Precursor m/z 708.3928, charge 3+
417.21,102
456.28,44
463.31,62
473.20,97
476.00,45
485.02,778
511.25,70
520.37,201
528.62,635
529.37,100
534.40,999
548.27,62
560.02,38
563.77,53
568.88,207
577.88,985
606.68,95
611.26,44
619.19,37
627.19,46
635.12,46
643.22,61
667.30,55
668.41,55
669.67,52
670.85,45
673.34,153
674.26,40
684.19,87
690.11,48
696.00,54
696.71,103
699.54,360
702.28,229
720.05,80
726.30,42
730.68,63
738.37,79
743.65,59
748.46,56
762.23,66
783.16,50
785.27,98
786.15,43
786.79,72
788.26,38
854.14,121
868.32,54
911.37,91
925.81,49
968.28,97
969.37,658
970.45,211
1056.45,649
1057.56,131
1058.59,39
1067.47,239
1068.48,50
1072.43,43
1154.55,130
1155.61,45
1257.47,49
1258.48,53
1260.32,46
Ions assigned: [(417.21, "y3 +LER"), (785.27, "y7"), (969.37, "y9 +PS"), (1056.45, "y10 +S"), (528.62, "y10(2+)"), (606.68, "y12(2+) +GV"), (699.54, "y14(2+) +GQ"), (726.30, "b6"), (911.37, "b8 +GQ"), (968.28, "b9 +G"), (1067.47, "b10 +V"), (534.40, "b10(2+)"), (1154.55, "b11 +S"), (577.88, "b11(2+)"), (854.14, "b17(2+)"), (568.88, "b11-18(2+)"), (485.02, "y9(2+) or b9(2+)"), (702.28, "precursor-18(3+)"), (786.15, "y7 13C"), (970.45, "y9 13C"), (1057.56, "y10 13C"), (1068.48, "b10 13C")]
Proposed peptides:
* [TMT6plex]-LGGAPTGQGVSPSPSAILER, probability 90%
Molecular formula: C89[13C]4H156N25[15N]O30; Calculated mass: 2122.1585 Da; Mass error: -0.9 ppm; Share of listed intensity explained: 72%; Bonds covered: 7 of 19; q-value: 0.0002; Protein match: SRC kinase signaling inhibitor 1 (Srcin1, Q9QWI6); Species: Mus musculus; Measured neutral mass: 2122.157 Da; Residues whose order the peaks leave open: L1-T6, G7-Q8, P12-S13, P14-I17, L18-R20

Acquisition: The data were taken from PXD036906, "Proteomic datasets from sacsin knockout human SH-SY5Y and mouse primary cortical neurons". The sample was sourced from Mus musculus. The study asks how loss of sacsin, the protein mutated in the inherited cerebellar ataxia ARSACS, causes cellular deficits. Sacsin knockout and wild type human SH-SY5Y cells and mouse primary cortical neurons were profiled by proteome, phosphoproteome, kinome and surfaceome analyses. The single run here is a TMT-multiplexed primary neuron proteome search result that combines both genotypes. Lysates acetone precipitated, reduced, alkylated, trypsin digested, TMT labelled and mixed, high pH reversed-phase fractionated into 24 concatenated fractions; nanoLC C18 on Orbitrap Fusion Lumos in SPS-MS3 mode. Proteolysis was carried out with trypsin. Which fragmentation method? CID. Fragments were measured at unit resolution, so match them within 0.5 m/z.